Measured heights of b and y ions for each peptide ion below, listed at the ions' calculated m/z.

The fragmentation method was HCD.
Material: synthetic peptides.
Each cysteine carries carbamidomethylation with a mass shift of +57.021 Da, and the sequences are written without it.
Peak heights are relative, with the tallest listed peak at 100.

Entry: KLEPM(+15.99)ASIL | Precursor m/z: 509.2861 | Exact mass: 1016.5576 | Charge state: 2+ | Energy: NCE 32
132.102; 100 <y(1)>
234.644; 1 <b(4)^2>
242.186; 8 <b(2)>
245.186; 31 <y(2)>
308.162; 68 <b(5)^2>
343.681; 13 <b(6)^2>
371.229; 69 <b(3)>
387.197; 27 <b(7)^2>
468.282; 23 <b(4)>
615.317; 48 <b(5)>
647.343; 15 <y(6)>
686.354; 51 <b(6)>
773.386; 92 <b(7)>
886.470; 50 <b(8)>

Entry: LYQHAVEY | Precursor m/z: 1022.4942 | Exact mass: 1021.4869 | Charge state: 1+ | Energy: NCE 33
277.155; 11 <b(2)>
311.124; 1 <y(2)>
405.213; 22 <b(3)>
542.272; 46 <b(4)>
613.309; 100 <b(5)>
618.288; 30 <y(5)>
712.378; 46 <b(6)>
746.347; 3 <y(6)>
841.420; 22 <b(7)>
909.410; 2 <y(7)>

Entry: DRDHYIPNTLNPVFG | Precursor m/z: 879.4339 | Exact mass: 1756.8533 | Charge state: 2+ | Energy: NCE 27
223.108; 13 <y(2)>
387.162; 3 <b(3)>
419.229; 38 <y(4)>
449.214; 2 <b(7)^2>
524.221; 3 <b(4)>
533.272; 9 <y(5)>
556.760; 12 <b(9)^2>
613.302; 8 <b(10)^2>
670.323; 81 <b(11)^2>
687.284; 11 <b(5)>
718.849; 40 <b(12)^2>
768.384; 35 <b(13)^2>
800.369; 100 <b(6)>
841.918; 15 <b(14)^2>
861.446; 6 <y(8)>
958.499; 24 <y(9)>
1112.512; 3 <b(9)>
1225.596; 24 <b(10)>
1339.639; 61 <b(11)>

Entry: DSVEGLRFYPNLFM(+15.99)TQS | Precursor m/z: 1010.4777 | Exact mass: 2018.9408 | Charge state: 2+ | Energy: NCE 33
106.050; 3 <y(1)>
203.066; 5 <b(2)>
234.108; 19 <y(2)>
302.135; 5 <b(3)>
335.156; 24 <y(3)>
431.177; 2 <b(4)>
482.192; 13 <y(4)>
488.199; 2 <b(5)>
534.261; 2 <b(9)^2>
582.788; 4 <b(10)^2>
601.283; 3 <b(6)>
629.260; 6 <y(5)>
639.809; 16 <b(11)^2>
696.351; 24 <b(12)^2>
757.384; 22 <b(7)>
769.886; 3 <b(13)^2>
843.403; 2 <b(14)^2>
904.452; 23 <b(8)>
953.440; 18 <y(8)>
1067.516; 100 <b(9)>
1164.568; 3 <b(10)>
1278.611; 28 <b(11)>
1391.695; 22 <b(12)>
1538.764; 9 <b(13)>